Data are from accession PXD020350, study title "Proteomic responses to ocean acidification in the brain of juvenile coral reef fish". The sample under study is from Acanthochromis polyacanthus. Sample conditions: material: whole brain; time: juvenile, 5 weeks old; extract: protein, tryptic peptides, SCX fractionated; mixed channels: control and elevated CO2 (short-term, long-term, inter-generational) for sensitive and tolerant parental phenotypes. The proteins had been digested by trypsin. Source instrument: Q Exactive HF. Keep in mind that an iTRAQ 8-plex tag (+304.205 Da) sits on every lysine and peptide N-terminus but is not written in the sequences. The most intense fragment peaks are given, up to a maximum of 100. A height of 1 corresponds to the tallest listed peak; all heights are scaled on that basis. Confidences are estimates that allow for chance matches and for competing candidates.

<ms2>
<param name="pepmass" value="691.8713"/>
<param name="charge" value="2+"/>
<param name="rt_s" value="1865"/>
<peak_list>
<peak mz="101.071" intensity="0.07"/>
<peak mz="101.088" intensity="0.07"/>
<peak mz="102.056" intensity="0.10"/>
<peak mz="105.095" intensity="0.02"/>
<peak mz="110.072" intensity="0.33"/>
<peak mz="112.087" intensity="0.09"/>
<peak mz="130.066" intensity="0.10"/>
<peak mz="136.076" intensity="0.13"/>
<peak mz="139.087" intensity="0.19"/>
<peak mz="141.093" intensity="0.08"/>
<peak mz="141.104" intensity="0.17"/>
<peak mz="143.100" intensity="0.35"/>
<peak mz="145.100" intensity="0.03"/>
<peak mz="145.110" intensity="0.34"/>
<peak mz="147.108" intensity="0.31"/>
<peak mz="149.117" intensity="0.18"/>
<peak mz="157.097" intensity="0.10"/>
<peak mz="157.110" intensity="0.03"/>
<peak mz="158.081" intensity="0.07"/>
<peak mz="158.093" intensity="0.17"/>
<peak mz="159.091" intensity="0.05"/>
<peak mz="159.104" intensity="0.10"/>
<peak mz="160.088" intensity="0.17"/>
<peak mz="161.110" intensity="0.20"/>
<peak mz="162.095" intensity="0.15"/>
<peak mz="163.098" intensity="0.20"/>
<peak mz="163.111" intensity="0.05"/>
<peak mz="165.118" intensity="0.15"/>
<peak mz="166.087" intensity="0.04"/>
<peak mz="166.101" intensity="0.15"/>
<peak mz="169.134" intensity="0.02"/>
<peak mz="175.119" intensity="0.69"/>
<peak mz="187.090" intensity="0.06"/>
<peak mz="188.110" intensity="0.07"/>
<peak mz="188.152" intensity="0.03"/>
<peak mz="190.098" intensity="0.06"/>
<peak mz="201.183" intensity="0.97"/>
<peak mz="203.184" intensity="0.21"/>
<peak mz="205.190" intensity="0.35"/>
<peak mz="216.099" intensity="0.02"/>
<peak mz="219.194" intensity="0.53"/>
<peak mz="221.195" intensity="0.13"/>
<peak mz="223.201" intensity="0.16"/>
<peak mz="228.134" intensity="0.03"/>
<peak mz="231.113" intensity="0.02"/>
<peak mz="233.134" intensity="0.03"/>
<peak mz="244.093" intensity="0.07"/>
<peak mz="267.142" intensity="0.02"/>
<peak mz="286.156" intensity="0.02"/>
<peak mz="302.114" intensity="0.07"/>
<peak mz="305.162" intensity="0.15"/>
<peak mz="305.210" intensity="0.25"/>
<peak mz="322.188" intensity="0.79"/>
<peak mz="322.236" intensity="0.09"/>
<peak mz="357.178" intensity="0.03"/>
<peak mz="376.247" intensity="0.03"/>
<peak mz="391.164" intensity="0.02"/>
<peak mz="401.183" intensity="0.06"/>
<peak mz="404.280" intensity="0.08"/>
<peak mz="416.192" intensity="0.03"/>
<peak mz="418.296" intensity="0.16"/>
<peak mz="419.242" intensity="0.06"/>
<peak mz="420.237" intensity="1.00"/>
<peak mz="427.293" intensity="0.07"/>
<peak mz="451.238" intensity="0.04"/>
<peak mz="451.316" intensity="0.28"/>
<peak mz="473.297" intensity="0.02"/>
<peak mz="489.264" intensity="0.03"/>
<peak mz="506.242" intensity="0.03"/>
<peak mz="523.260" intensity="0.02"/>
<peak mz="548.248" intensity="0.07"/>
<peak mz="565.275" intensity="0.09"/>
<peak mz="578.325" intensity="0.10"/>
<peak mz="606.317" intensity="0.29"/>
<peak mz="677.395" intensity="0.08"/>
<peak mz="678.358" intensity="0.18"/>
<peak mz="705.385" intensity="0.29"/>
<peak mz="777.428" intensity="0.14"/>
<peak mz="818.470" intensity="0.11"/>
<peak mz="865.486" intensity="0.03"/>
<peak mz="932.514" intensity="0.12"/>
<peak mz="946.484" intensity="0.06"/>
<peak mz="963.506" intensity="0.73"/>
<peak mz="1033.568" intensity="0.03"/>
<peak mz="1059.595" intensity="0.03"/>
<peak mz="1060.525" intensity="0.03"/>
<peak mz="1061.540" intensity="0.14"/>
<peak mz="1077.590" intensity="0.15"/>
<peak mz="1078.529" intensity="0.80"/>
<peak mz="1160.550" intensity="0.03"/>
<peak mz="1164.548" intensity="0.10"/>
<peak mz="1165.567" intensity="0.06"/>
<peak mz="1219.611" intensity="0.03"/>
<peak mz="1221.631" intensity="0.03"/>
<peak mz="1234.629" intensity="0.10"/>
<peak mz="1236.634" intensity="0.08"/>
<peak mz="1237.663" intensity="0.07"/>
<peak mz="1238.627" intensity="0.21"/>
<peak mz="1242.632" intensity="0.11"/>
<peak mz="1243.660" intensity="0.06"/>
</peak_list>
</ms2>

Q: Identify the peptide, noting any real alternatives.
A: DWVLNEFR, 99%

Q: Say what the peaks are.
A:
102.056: imm. E
112.087: imm. R-NH3
157.110: y1-H2O
158.093: y1-NH3
159.091: imm. W
175.119: y1
305.162: y2-NH3
305.210: tag ion
322.188: y2
357.178: internal LNE
391.164: internal NEF
420.237: b1
451.238: y3
548.248: y4-NH3
565.275: y4
578.325: a2
606.317: b2
677.395: a3
678.358: y5
705.385: b3
777.428: y6
818.470: b4
932.514: b5
946.484: y7-NH3
963.506: y7
1033.568: a6
1061.540: b6

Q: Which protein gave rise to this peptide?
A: RNA helicase (A0A3Q1FH82), residues 385 to 392.

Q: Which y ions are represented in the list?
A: y1, y2, y3, y4, y5, y6 and y7.